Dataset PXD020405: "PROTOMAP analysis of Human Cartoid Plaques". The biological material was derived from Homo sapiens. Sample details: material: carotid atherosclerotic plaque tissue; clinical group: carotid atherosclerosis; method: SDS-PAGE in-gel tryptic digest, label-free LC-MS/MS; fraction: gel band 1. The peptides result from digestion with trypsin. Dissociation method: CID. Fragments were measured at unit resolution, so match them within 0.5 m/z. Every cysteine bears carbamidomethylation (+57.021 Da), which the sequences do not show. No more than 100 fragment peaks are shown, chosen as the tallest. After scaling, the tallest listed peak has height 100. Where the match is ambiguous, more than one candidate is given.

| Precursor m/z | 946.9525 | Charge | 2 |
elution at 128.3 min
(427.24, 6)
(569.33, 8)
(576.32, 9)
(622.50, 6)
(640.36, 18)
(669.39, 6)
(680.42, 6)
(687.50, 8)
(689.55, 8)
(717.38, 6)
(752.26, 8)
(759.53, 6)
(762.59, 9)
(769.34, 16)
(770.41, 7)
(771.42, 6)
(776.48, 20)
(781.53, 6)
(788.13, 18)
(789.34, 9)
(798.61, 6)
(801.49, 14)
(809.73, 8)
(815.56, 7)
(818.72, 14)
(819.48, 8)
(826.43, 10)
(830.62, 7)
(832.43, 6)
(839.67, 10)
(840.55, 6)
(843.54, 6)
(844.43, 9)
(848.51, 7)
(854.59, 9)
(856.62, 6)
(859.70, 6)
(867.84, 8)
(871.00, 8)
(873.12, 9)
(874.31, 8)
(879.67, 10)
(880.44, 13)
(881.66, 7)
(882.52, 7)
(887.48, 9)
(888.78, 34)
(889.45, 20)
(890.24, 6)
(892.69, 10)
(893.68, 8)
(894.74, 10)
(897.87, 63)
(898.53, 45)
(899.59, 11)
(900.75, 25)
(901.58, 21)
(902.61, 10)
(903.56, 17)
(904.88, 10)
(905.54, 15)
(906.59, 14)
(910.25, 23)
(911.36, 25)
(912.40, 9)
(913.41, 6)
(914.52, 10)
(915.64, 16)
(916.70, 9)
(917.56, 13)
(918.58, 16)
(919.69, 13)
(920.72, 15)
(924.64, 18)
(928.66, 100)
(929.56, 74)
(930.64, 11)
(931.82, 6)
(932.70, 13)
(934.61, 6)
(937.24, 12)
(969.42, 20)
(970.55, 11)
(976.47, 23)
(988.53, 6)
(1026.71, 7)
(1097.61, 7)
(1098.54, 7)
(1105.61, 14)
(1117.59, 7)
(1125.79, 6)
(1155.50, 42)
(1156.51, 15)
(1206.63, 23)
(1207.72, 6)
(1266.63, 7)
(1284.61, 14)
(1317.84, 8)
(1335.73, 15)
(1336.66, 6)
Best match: ELDSLQ[Deamidated]TEAESLDNTVK - 98%
PTMs: deamidation on Q6; Chemical formula: C78H129N19O35; Calculated monoisotopic mass: 1891.8898 Da; Error: +0.3 ppm; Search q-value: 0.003; Source protein: Laminin subunit beta-1 (LAMB1, P07942); Residues the ladder does not order: L2-L5, D13-K17
Peak annotations: 427.24 b4-H2O | 576.32 y5 | 669.39 b6-H2O | 687.50 b6 | 689.55 y6 | 776.48 y7 | 882.52 y16^2 | 887.48 y8-H2O | 905.54 y8 | 917.56 b8 | 976.47 y9 | 988.53 b9 | 1105.61 y10 | 1117.59 b10 | 1206.63 y11 | 1207.72 y11+i | 1335.73 y12 | 1336.66 y12+i